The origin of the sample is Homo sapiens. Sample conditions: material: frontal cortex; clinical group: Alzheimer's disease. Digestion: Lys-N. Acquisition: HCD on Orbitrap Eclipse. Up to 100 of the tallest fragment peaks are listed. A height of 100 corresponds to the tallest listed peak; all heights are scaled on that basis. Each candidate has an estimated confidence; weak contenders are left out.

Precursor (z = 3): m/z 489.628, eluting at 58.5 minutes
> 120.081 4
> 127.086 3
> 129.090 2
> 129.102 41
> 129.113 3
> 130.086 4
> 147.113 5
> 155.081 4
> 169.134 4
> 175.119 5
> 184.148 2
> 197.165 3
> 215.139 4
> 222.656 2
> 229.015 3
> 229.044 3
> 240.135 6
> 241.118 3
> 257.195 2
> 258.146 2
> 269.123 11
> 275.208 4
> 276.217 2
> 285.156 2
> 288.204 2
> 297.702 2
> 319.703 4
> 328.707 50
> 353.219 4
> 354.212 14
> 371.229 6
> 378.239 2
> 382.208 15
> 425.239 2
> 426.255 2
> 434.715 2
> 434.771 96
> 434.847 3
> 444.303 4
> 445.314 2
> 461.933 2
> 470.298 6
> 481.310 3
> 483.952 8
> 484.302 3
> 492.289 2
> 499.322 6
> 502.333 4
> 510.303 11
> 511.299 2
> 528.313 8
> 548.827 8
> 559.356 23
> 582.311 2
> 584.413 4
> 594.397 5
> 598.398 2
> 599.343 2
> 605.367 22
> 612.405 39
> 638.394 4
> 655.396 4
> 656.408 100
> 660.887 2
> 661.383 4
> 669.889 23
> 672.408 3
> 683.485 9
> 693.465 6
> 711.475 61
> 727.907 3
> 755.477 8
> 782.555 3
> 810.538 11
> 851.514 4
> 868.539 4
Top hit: KEIIDPVLDRIR (firm, 99%)
Monoisotopic mass: 1465.8617 Da; Cleavages seen: 9 of 11; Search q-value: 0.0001; Protein's organism: Homo sapiens; Neutral mass: 1465.862 Da
Identified fragments: y1+ at 175.12 | y2+ at 288.20 | y3+ at 444.30 | y3++ at 222.66 | y5+ at 672.41 | y7+ at 868.54 | y7++ at 434.77 | y8++ at 492.29 | y9++ at 548.83 | y10++ at 605.37 | y11++ at 669.89 | b2+ at 258.15 | b3+ at 371.23 | b5+ at 599.34 | y5-NH3+ at 655.40 | y7-NH3+ at 851.51 | y7-NH3++ at 426.26 | y11-H2O++ at 660.89 | y11-NH3++ at 661.38 | b2-H2O+ at 240.14 | b2-NH3+ at 241.12 | b3-H2O+ at 353.22 | b5-NH3+ at 582.31 | p-NH3+++ at 483.95 | internal IDPV at 425.24 | immonium R at 129.11
Apparently also in the isolation window: KLGLSLVVPGGGIKK (3+, m/z 489.32): y1+ at 147.11 | y2+ at 275.21 | y4+ at 445.31 | b5+ at 499.32 | y5+ at 502.33 | y6+ at 559.36 | b6+ at 612.41 | y7+ at 656.41 | b7+ at 711.48 | y8+ at 755.48